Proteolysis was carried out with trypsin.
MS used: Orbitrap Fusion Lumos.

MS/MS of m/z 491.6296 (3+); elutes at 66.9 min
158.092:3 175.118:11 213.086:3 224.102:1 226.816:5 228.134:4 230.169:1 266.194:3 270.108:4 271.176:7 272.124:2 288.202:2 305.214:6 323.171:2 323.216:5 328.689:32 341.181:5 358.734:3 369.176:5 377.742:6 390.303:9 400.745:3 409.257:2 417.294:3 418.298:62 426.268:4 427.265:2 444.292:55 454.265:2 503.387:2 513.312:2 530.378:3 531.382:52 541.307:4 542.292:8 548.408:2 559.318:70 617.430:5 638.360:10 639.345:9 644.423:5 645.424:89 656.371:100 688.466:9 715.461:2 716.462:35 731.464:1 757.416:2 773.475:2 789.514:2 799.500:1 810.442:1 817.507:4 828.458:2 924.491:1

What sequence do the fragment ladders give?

The precursor at m/z 491.6296 with charge 3+ has a neutral mass of 1471.867 Da.

y series read C-terminus first; origin at water plus a proton (19.018):
y1 175.118: +156.100 = R
y2 288.202: +113.084 = L/I
y(n) 444.292: +156.090 = possibly R, or G + V (order not shown)
y(n) 559.318: +115.026 = possibly D
y(n) 656.371: +97.053 = P
y(n) 757.416: +101.045 = T
y(n) 828.458: +71.042 = A
Gap between the last y ion and the whole peptide (MH+): 644.42 = an unread stretch

b ions, from the N-terminus, starting at a proton (1.007):
b1 418.298: +417.291 = L/I with the terminal +304.21
b2 531.382: +113.084 = L/I
b3 645.424: +114.042 = N
b4 716.462: +71.038 = A
b5 817.507: +101.045 = T

That gives [TMTpro]-LLNATP<115.026><156.090>LR; these steps do not settle the rest. Read L as L or I.

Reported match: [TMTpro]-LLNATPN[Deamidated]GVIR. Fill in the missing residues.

115.026: N[Deamidated], 115.027 by calculation
156.090: GV, 156.090 by calculation
Its calculated mass is 1471.868 Da, and the precursor gives 1471.867.

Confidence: 99%
Ions assigned:
- y1-NH3, 158.092
- y1, 175.118
- internal PN[Deamidated], 213.086
- internal LN, 228.134
- internal PN[Deamidated]G, 270.108
- y2-NH3, 271.176
- internal N[Deamidated]GV, 272.124
- y2, 288.202
- cleaved tag, 305.214
- y6(2+), 328.689
- internal PN[Deamidated]GV, 369.176
- a1, 390.303
- b1, 418.298
- y4-NH3, 427.265
- y4, 444.292
- a2, 503.387
- b2, 531.382
- y5-NH3, 542.292
- y5, 559.318
- a3, 617.430
- y6-NH3, 639.345
- b3, 645.424
- y6, 656.371
- a4, 688.466
- b4, 716.462
- y7, 757.416
- a5, 789.514
- b5-H2O, 799.500
- y8-H2O, 810.442
- b5, 817.507
- y8, 828.458
- y9-H2O, 924.491